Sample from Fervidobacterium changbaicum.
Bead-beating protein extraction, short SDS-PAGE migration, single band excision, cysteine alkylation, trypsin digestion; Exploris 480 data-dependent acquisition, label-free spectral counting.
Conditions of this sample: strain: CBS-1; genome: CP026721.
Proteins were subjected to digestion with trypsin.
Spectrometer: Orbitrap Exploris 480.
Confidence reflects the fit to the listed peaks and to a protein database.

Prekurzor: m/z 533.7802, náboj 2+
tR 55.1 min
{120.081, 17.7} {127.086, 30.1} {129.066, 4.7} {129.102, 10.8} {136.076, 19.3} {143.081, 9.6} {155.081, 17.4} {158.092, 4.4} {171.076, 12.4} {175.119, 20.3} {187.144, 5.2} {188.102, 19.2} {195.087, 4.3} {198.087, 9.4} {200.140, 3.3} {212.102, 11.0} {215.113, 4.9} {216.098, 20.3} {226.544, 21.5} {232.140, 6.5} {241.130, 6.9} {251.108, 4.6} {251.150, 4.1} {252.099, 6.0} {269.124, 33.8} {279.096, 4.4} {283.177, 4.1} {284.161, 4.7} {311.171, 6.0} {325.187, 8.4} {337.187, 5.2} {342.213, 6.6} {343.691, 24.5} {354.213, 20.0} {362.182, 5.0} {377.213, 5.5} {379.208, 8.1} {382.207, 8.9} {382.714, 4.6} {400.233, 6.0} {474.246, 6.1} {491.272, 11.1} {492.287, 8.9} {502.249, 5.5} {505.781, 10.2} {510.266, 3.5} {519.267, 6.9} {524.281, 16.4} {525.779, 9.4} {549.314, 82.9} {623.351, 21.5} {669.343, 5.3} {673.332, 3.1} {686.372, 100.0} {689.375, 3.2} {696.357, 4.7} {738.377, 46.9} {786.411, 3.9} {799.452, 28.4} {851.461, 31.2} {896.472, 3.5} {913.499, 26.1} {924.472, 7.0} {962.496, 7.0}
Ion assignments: 175.119 [y1 +R], 377.213 [y3 +TT], 524.281 [y4 +F], 623.351 [y5 +V], 738.377 [y6 +D], 851.461 [y7 +I], 216.098 [b2 +NT], 158.092 [y1-NH3], 198.087 [b2-H2O], 311.171 [b3-H2O], 188.102 [a2], 120.081 [imm. F]
Best match: NTIDVFTTR (0.99)
PTMs: none
Calculated mass: 1065.5455 Da
Explained intensity: 25%
Cleavages seen: 6 of 8
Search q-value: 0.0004
Measured neutral mass: 1065.546 Da
Peptide ends: one end was not made by the enzyme